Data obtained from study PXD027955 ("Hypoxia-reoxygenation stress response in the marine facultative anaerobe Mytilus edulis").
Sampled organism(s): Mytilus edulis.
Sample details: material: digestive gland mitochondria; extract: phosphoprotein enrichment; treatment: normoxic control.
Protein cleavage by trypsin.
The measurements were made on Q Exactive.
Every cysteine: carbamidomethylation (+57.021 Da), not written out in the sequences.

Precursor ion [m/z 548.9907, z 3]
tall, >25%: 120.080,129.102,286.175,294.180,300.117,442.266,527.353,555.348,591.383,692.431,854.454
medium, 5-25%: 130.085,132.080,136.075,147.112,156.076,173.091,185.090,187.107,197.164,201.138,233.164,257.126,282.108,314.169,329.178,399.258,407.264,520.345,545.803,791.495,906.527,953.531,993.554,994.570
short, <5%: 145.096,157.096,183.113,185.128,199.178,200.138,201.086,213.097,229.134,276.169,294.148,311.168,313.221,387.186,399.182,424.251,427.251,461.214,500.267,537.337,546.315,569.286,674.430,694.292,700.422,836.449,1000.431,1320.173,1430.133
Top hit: KAELLPSDVTALIFK
Match confidence: high, 99%
Other contenders: none in contention
Modifications: none | Calculated monoisotopic mass: 1643.9498 Da | Precursor error: +0.3 ppm | Matched intensity: 84% | Backbone bonds with an ion: 13 of 14 | Precursor neutral mass: 1643.950 Da | Stretches of unproven order: K1-A2
Assigned peaks:
ion	m/z
immonium F	120.080
y1-H2O	129.102
y1-NH3	130.085
internal TA-CO	145.096
y1	147.112
internal PS-CO	157.096
internal TA	173.091
b2-NH3	183.113
internal PS	185.090
internal AL	185.128
b2	200.138
internal AE	201.086
y2-H2O	276.169
internal PSD-H2O	282.108
internal TAL	286.175
y2	294.180
internal PSD	300.117
b3-H2O	311.168
internal AEL	314.169
b3	329.178
internal DVTA	387.186
internal PSDV	399.182
internal TALI	399.258
y3	407.264
b4-H2O	424.251
internal AELL	427.251
b4	442.266
y4	520.345
a5	527.353
b5-H2O	537.337
y10++	545.803
b5	555.348
y5	591.383
y6-H2O	674.430
y6	692.431
y7	791.495
b8-H2O	836.449
b8	854.454
y8	906.527
b9	953.531
y9	993.554